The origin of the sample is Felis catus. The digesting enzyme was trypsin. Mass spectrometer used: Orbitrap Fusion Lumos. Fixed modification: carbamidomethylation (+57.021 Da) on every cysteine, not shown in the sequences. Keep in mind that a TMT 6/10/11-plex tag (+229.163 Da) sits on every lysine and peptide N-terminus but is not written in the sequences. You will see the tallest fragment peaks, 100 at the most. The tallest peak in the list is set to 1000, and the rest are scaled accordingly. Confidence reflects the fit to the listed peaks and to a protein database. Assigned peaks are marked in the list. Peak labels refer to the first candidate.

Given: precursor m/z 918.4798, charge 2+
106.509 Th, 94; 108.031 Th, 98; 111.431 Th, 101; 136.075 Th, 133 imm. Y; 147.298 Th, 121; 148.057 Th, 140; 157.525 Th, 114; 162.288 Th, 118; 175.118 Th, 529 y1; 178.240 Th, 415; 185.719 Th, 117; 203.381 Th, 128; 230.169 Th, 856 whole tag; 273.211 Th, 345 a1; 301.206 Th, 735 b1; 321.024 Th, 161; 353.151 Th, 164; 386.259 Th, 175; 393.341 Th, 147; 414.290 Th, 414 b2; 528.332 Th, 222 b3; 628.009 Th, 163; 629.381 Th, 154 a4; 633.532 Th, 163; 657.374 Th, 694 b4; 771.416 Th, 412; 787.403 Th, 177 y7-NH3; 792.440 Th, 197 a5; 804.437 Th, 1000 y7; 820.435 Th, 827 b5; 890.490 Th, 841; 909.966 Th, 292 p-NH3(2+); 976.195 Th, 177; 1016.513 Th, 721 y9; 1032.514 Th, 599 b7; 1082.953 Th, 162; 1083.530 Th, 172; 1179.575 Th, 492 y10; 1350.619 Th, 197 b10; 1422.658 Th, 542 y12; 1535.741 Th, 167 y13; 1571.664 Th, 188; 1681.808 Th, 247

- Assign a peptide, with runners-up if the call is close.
  #1 AINEYPDSCAVLVR, 0.99

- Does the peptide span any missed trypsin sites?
  No.

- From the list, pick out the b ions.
  b1, b2, b3, b4, b5, b7 and b10.

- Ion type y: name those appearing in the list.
  y1, y7, y9, y10, y12 and y13.

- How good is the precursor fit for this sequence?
  The theoretical value, m/z 918.4798, yields a relative error of 0.0 ppm.